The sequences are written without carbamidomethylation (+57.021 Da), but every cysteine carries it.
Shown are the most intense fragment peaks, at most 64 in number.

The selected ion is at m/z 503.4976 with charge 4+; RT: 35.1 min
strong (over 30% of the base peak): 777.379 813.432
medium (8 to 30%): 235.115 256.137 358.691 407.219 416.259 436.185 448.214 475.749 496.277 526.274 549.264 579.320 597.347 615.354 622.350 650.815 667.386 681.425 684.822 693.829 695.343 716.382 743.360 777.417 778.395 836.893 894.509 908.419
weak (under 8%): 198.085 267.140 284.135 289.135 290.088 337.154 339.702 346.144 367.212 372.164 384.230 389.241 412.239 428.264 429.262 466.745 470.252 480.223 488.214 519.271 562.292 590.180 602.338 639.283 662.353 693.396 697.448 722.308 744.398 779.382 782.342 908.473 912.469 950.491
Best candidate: GGKPWVSDFSHPHYLAGR
Match confidence: 90%
PTMs: none | Elemental formula: C93H131N27O24 | Theoretical neutral mass: 2009.9860 Da | Mass error: -12.3 ppm | Share of listed intensity explained: 46% | Bonds covered: 7 of 17 | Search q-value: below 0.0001 | Source protein: Cytosolic non-specific dipeptidase (CNDP2, Q96KP4) | Termini: one end was not made by the enzyme
Peak labels: 235.115 = internal HP, 358.691 = y6(2+), 372.164 = internal FSH, 407.219 = y7(2+), 416.259 = y4, 475.749 = y8(2+), 488.214 = internal WVSD, 526.274 = b5, 562.292 = y5-NH3, 579.320 = y5, 684.822 = y12-H2O(2+), 693.829 = y12(2+), 695.343 = b7-NH3, 716.382 = y6, 743.360 = y13(2+), 813.432 = y7, 950.491 = y8

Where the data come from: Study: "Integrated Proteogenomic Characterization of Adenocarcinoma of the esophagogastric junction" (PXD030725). The biological material was derived from Homo sapiens. Cleaved with trypsin. Spectra were acquired on autoflex.